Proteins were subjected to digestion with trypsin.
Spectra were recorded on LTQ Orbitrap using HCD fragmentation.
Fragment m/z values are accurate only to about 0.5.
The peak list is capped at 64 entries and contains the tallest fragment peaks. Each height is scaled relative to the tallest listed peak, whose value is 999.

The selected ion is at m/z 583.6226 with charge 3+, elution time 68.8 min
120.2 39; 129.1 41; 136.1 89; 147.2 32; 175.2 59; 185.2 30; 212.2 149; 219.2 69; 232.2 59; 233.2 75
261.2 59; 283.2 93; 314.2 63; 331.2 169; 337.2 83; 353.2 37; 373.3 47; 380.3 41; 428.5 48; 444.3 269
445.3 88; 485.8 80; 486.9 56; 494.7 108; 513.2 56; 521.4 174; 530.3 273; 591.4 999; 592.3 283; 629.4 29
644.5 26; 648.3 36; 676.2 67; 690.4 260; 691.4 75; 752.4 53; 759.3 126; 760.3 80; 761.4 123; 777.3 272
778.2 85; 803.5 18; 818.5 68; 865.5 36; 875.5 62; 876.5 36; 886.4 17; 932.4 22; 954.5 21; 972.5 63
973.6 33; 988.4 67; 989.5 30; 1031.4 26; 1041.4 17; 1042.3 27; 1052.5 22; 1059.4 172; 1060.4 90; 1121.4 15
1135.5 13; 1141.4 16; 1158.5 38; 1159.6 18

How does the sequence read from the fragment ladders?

The precursor is at m/z 583.6226, its charge is 3+, and its neutral mass is 1747.846 Da.

y series, reading in from the C-terminus, initial value water plus a proton (19.018):
y1 175.2: +156.2 = R
y2 232.2: +57.0 = G
y3 331.2: +99.0 = V
y4 444.3: +113.1 = L/I
y5 591.4: +147.1 = F
y6 690.4: +99.0 = V
y7 761.4: +71.0 = A
y8 875.5: +114.1 = N
y9 972.5: +97.0 = P
The last y ion falls 776.4 short of MH+, which corresponds to unidentified residues

b series from the N-terminal end, starting value H+ (1.007):
b(n) 353.2: +352.2 = unidentified residues
b(n) 513.2: +160.0 = C(+57.02)
b(n) 676.2: +163.0 = Y
b(n) 777.3: +101.1 = T
b(n) 988.4: +211.1 = a gap that fits N + P (order open)
b(n) 1059.4: +71.0 = A
b(n) 1158.5: +99.1 = V

The steps fix [352.2 Da]C[+57.0215]YTPNAVFLVGR, where a mass stands for residues that they leave open. Leu and Ile weigh the same, so both are written L.

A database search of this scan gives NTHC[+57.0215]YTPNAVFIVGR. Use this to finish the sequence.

NTH weighs 352.150, for the gap of 352.2.
Its calculated mass is 1747.846 Da, and the precursor gives 1747.846.

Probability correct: 0.99
Fragment assignments:
175.2: y1+
232.2: y2+
331.2: y3+
444.3: y4+
591.4: y5+
690.4: y6+
761.4: y7+
875.5: y8+
972.5: y9+
353.2: b3+
513.2: b4+
676.2: b5+
777.3: b6+
988.4: b8+
494.7: b8++
1059.4: b9+
530.3: b9++
1158.5: b10+
314.2: y3-NH3+
1041.4: b9-H2O+
521.4: b9-H2O++
648.3: a5+
759.3: b6-H2O+ or b13++
120.2: immonium F
136.1: immonium Y
445.3: y4+ iso1
592.3: y5+ iso1
691.4: y6+ iso1
778.2: b6+ iso1
876.5: y8+ iso1
973.6: y9+ iso1
989.5: b8+ iso1
1060.4: b9+ iso1
1159.6: b10+ iso1